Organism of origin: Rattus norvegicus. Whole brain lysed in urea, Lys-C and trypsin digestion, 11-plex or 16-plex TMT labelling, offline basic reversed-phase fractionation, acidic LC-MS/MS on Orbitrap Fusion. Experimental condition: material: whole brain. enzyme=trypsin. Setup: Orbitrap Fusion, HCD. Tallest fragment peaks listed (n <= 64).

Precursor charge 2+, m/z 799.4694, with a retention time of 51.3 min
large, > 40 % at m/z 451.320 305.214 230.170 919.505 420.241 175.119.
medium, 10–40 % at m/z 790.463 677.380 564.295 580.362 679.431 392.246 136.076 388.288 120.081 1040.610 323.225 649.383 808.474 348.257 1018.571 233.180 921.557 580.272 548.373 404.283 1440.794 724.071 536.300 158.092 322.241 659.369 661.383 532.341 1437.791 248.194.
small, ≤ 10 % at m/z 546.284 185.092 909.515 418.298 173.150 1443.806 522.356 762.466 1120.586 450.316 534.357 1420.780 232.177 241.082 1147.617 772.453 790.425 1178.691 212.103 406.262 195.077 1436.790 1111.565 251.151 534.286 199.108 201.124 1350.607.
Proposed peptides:
* [+304.2071]-DGSLLEVEK[+304.2071]	99%
Formula: C58[13C]14H122N12[15N]4O23 | Theoretical neutral mass: 1596.9220 Da | Precursor mass error: +1.4 ppm | Explained intensity: 52% | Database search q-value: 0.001 | Protein match: TANK-binding kinase 1-binding protein 1 (Tbkbp1, Q6DG50) | Protein positions: 95-103 | Taxon: Rattus norvegicus | Order taken from the database: G2-S3
Annotated peaks: {"451.32": "y1", "580.36": "y2", "679.43": "y3", "808.47": "y4", "921.56": "y5", "1178.69": "y8", "420.24": "b1", "564.30": "b3", "677.38": "b4", "790.46": "b5", "919.51": "b6", "1018.57": "b7", "1147.62": "b8", "546.28": "b3-H2O", "659.37": "b4-H2O", "772.45": "b5-H2O", "392.25": "a1", "536.30": "a3", "649.38": "a4", "762.47": "a5", "201.12": "internal SL", "305.21": "cleaved tag"}